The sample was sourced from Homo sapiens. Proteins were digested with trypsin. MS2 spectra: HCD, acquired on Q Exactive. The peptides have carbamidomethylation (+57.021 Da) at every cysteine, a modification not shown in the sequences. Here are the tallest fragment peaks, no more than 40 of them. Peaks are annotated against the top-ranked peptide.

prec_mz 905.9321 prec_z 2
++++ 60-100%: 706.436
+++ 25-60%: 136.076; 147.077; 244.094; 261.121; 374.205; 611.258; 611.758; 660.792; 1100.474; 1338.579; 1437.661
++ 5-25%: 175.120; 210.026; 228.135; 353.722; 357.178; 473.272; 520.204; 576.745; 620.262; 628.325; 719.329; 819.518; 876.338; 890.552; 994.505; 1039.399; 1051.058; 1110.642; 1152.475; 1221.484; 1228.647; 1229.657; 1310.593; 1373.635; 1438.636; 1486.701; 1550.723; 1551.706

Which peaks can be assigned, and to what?
147.077 (y1 +Q); 261.121 (y2 +N); 374.205 (y3 +L); 473.272 (y4 +V); 876.338 (b7); 1039.399 (b8 +Y); 520.204 (b8^2+); 1152.475 (b9 +L); 576.745 (b9^2+); 620.262 (b10^2+ +S); 1338.579 (b11 +V); 1437.661 (b12 +V); 719.329 (b12^2+); 1550.723 (b13 +L); 244.094 (y2-17); 357.178 (y3-17); 611.258 (b10-18^2+); 660.792 (b11-18^2+); 1310.593 (a11); 228.135 (internal LN); 136.076 (imm. Y); 611.758 (b10-18^2+ isotope)

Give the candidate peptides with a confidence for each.
RM(ox)PCAEDYLSVVLNQ
P(correct): 85%
Could also be: RMP(ox)CAEDYLSVVLNQ (10%)
The doubt is over which residue is modified.

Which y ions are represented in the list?
y1, y2, y3 and y4.